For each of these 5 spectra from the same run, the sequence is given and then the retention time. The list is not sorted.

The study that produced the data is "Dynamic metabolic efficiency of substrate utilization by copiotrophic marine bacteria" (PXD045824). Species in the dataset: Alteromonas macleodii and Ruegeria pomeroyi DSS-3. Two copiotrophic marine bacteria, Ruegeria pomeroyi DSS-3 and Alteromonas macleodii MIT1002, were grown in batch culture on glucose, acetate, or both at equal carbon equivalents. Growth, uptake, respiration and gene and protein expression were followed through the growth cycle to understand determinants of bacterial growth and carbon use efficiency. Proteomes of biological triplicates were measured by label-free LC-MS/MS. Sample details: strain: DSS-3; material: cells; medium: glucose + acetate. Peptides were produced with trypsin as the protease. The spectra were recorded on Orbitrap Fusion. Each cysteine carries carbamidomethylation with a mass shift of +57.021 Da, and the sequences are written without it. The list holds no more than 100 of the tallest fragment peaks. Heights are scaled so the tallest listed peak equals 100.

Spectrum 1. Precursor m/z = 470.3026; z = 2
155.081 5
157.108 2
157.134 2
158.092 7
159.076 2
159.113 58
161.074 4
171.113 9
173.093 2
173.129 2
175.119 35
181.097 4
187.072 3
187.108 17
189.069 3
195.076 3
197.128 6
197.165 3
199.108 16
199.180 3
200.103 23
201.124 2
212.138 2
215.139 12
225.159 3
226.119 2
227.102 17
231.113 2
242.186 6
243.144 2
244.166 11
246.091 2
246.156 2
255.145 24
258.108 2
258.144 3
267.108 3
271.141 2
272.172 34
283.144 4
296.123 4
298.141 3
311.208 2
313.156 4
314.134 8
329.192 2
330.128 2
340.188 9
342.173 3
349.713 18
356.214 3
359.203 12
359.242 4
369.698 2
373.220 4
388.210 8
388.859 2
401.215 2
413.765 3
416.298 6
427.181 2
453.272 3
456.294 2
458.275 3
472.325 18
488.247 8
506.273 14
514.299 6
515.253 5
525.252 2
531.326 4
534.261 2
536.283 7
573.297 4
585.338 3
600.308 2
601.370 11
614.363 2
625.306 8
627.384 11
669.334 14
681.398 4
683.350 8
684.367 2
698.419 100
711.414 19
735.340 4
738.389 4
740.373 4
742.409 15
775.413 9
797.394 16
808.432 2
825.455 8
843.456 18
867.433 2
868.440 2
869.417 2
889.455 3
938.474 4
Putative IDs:
1. LKPELLAR - almost certain
Ions assigned: 175.119 [y1]; 246.156 [y2]; 359.242 [y3]; 472.325 [y4]; 601.370 [y5]; 698.419 [y6]; 349.713 [y6++]; 413.765 [y7++]; 242.186 [b2]; 157.108 [y1-H2O]; 158.092 [y1-NH3]; 681.398 [y6-NH3]; 225.159 [b2-NH3]; 453.272 [int. PELL]
Likely interfering peptide: ELPEAEIHESPR (3+), giving 272.172 [y2]; 340.188 [b3]; 359.203 [y3]; 488.247 [y4]; 625.306 [y5]; 738.389 [y6]; 867.433 [y7]; 938.474 [y8]
Eluted at 52.6 min

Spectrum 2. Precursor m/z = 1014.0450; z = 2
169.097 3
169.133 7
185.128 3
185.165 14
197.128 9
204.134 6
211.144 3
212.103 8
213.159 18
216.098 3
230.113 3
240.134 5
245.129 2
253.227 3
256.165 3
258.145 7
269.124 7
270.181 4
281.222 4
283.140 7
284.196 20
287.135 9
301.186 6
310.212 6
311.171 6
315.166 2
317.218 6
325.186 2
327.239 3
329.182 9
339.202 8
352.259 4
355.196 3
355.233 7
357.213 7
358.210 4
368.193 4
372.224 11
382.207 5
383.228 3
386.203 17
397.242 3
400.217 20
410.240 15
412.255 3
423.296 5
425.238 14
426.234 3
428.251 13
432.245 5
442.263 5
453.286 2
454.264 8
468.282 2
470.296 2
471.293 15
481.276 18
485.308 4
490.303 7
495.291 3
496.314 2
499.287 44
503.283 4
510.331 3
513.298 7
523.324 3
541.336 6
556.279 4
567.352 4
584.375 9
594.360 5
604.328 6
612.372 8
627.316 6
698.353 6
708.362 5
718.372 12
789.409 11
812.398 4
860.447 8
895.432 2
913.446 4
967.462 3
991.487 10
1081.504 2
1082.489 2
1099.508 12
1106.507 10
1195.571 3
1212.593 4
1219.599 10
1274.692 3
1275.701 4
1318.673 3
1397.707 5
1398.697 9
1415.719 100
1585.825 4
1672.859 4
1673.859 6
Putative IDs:
1. VIAASGIPVLDMAANTADLGK - almost certain
Ions assigned: 204.134 [y2]; 317.218 [y3]; 432.245 [y4]; 503.283 [y5]; 604.328 [y6]; 718.372 [y7]; 789.409 [y8]; 860.447 [y9]; 991.487 [y10]; 1106.507 [y11]; 1219.599 [y12]; 1318.673 [y13]; 1415.719 [y14]; 708.362 [y14++]; 1585.825 [y16]; 1672.859 [y17]; 213.159 [b2]; 284.196 [b3]; 355.233 [b4]; 442.263 [b5]; 499.287 [b6]; 612.372 [b7]; 1397.707 [y14-H2O]; 1398.697 [y14-NH3]; 481.276 [b6-H2O]; 594.360 [b7-H2O]; 185.165 [a2]; 327.239 [a4]; 471.293 [a6]; 584.375 [a7]; 169.133 [int. PV-CO]; 185.128 [int. IA]; 197.128 [int. PV]; 211.144 [int. IP]; 212.103 [int. AAS-H2O]; 216.098 [int. NT]; 230.113 [int. AAS]; 240.134 [int. SGI-H2O]; 256.165 [int. IAA]; 258.145 [int. SGI]; 269.124 [int. ANT-H2O]; 287.135 [int. ANT]; 310.212 [int. IPV]; 329.182 [int. ASGI]; 355.196 [int. SGIP]; 423.296 [int. IPVL]; 425.238 [int. PVLD]; 556.279 [int. PVLDM]; 627.316 [int. PVLDMA]; 1673.859 [y17 M+1]
Eluted at 122.5 min

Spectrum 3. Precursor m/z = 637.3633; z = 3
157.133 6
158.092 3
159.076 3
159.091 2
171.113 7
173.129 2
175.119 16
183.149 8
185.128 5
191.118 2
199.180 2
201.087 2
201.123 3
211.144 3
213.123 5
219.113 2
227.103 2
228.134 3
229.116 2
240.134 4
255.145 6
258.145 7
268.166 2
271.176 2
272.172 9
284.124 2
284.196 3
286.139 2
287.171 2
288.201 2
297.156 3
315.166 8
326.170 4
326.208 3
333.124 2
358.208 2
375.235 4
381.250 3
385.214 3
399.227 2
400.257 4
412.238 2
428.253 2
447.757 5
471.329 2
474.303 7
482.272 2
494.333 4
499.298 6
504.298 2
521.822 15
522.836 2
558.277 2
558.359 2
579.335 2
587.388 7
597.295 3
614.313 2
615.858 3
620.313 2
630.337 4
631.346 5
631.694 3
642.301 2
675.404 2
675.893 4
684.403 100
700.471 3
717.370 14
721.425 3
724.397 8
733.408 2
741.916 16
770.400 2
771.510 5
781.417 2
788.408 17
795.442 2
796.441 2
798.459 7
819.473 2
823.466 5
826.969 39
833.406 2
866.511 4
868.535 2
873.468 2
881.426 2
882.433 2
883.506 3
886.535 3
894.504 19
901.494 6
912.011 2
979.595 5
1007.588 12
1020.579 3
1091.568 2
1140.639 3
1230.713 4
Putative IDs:
1. SGLGLDPIDRDALLVSLR - almost certain
Ions assigned: 175.119 [y1]; 288.201 [y2]; 375.235 [y3]; 474.303 [y4]; 587.388 [y5]; 700.471 [y6]; 771.510 [y7]; 886.535 [y8]; 521.822 [y9++]; 579.335 [y10++]; 684.403 [y12++]; 741.916 [y13++]; 798.459 [y14++]; 826.969 [y15++]; 883.506 [y16++]; 258.145 [b3]; 315.166 [b4]; 428.253 [b5]; 158.092 [y1-NH3]; 271.176 [y2-NH3]; 358.208 [y3-NH3]; 1140.639 [y10-NH3]; 675.404 [y12-H2O++]; 675.893 [y12-NH3++]; 733.408 [y13-NH3++]; 240.134 [b3-H2O]; 297.156 [b4-H2O]; 597.295 [b12-NH3++]; 287.171 [a4]; 400.257 [a5]; 157.133 [int. AL-CO]; 171.113 [int. GL]; 173.129 [int. SL-CO]; 183.149 [int. PI-CO]; 185.128 [int. AL]; 201.123 [int. SL]; 211.144 [int. PI]; 228.134 [int. GLG]; 284.196 [int. LGL]; 286.139 [int. GLD]; 326.170 [int. LDP]; 482.272 [int. PIDR]
Likely interfering peptide: VLRPEEVALLASMNIPR (3+), giving 272.172 [y2]; 499.298 [y4]; 630.337 [y5]; 717.370 [y6]; 724.397 [b6]; 788.408 [y7]; 823.466 [b7]; 894.504 [b8]; 901.494 [y8]; 1007.588 [b9]
Eluted at 115.6 min

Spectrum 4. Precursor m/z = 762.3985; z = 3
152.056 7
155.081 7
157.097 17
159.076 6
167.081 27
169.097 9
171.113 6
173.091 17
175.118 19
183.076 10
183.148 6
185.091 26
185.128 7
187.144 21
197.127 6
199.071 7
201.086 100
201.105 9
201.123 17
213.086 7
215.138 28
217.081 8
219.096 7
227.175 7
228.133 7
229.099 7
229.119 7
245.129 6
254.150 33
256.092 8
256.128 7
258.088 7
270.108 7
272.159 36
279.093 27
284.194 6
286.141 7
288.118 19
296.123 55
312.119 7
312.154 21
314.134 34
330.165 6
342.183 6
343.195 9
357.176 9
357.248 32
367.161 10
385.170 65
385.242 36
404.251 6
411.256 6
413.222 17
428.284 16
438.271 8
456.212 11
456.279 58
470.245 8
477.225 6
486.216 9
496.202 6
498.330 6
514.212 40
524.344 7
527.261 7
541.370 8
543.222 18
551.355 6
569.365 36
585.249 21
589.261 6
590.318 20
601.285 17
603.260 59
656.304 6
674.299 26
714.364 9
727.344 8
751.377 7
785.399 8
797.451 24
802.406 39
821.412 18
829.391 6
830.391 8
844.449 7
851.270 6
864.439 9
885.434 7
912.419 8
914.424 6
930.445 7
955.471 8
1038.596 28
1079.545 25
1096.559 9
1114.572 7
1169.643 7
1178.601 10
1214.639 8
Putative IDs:
1. ITGLLAPMLAGMIDTLAPSEAEA - almost certain
Ions assigned: 219.096 [y2]; 603.260 [y6]; 674.299 [y7]; 215.138 [b2]; 272.159 [b3]; 385.242 [b4]; 498.330 [b5]; 569.365 [b6]; 797.451 [b8]; 1038.596 [b11]; 1169.643 [b12]; 201.086 [y2-H2O]; 585.249 [y6-H2O]; 197.127 [b2-H2O]; 254.150 [b3-H2O]; 551.355 [b6-H2O]; 187.144 [a2]; 357.248 [a4]; 541.370 [a6]; 256.128 [int. APS]; 270.108 [int. SEA-H2O]; 284.194 [int. GLL]; 288.118 [int. SEA]; 296.123 [int. PSE-H2O]; 312.154 [int. IDT-H2O]; 314.134 [int. PSE]; 330.165 [int. IDT]; 342.183 [int. PML]; 385.170 [int. APSE]; 413.222 [int. LAPM]; 514.212 [int. PSEAE]; 601.285 [int. PMLAGM]
Likely interfering peptide: GSEVGAHILSGAVLDPCGLDALIPDWKEK (4+), giving 404.251 [y3]; 802.406 [y6]; 1079.545 [b12]; 1214.639 [y10]
Eluted at 152.3 min

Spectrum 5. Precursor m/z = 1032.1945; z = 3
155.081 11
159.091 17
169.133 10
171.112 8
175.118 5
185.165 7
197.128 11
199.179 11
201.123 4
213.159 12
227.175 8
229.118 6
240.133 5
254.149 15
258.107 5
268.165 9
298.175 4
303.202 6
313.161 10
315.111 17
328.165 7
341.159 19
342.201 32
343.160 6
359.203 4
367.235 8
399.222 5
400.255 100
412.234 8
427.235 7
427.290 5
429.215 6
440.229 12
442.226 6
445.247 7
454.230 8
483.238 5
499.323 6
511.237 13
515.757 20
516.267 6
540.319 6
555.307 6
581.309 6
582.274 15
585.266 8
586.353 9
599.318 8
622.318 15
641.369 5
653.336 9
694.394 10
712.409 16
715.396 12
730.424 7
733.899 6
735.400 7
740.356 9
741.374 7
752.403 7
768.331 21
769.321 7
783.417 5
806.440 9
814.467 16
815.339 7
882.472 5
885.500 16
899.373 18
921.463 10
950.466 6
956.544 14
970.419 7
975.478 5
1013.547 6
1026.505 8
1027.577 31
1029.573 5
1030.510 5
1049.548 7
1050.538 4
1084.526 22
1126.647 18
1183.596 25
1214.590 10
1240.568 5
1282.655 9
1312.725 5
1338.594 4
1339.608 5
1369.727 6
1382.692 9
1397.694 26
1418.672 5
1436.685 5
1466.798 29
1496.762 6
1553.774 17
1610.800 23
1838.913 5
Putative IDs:
1. VIMTLTAPGCPVAGEMPGWVAAAVESVPGVK - almost certain
Ions assigned: 303.202 [y3]; 400.255 [y4]; 499.323 [y5]; 586.353 [y6]; 715.396 [y7]; 814.467 [y8]; 885.500 [y9]; 956.544 [y10]; 1027.577 [y11]; 1126.647 [y12]; 1312.725 [y13]; 1466.798 [y15]; 733.899 [y15++]; 213.159 [b2]; 445.247 [b4]; 399.222 [y8-NH3++]; 555.307 [y12-NH3++]; 427.235 [b4-H2O]; 540.319 [b5-H2O]; 641.369 [b6-H2O]; 712.409 [b7-H2O]; 185.165 [a2]; 254.149 [int. VPG]; 258.107 [int. AGE]; 268.165 [int. PVA]; 315.111 [int. PGC]; 341.159 [int. PGW]; 440.229 [int. PGWV]; 454.230 [int. PVAGE]; 585.266 [int. PVAGEM]; 159.091 [W immonium]
Eluted at 140.7 min